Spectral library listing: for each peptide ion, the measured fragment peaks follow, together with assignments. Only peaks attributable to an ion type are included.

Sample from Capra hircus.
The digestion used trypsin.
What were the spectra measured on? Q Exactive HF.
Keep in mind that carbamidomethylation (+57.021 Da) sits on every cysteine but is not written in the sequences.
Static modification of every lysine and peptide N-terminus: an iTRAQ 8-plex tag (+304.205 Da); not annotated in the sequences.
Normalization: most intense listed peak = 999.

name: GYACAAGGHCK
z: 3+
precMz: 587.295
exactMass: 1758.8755
Mz: [110.071, 596.330, 525.293, 362.229, 611.345, 133.043, 756.362, 451.314, 136.076, 497.299, 374.706, 827.399, 1012.485, 728.363, 167.093, 305.209, 898.439, 955.465, 195.088, 252.109, 862.449, 933.486, 799.402, 568.336, 748.400, 431.728, 298.097, 467.244, 870.446, 232.076, 805.430, 412.141]
height: [999, 371, 343, 306, 280, 268, 210, 203, 173, 171, 148, 143, 140, 106, 106, 103, 87, 76, 74, 66, 62, 58, 57, 55, 47, 46, 44, 42, 36, 35, 33, 33]
assignment: ["imm(H)", "b3", "b2", "b1", "y2", "imm(C(cam))", "b4", "y1", "imm(Y)", "a2", "y3++", "b5", "b8", "a4", "internal GH-CO", "cleaved tag", "b6", "b7", "internal GH", "internal GGH", "y5", "y6", "a5", "a3", "y3", "y5++", "internal HC", "y6++", "a6", "internal AC", "y4", "internal GGHC"]
Probability correct: 99%

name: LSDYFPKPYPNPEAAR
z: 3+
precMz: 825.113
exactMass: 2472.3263
Mz: [1015.506, 1014.501, 620.352, 754.384, 175.119, 418.293, 136.076, 640.315, 783.413, 930.482, 543.285, 317.193, 772.932, 902.487, 298.142, 917.452, 737.360, 390.296, 526.263, 505.330, 772.437]
height: [999, 817, 636, 428, 353, 353, 325, 266, 253, 216, 191, 174, 124, 124, 117, 87, 85, 85, 73, 71, 67]
assignment: ["y9 13C", "y9", "b3", "y7", "y1", "b1", "imm(Y)", "y6-NH3", "b4", "b5", "y5", "y3", "y11++ 13C", "a5", "internal PEA", "y8", "y7-NH3", "a1", "y5-NH3", "b2", "y11++"]
Probability correct: 99%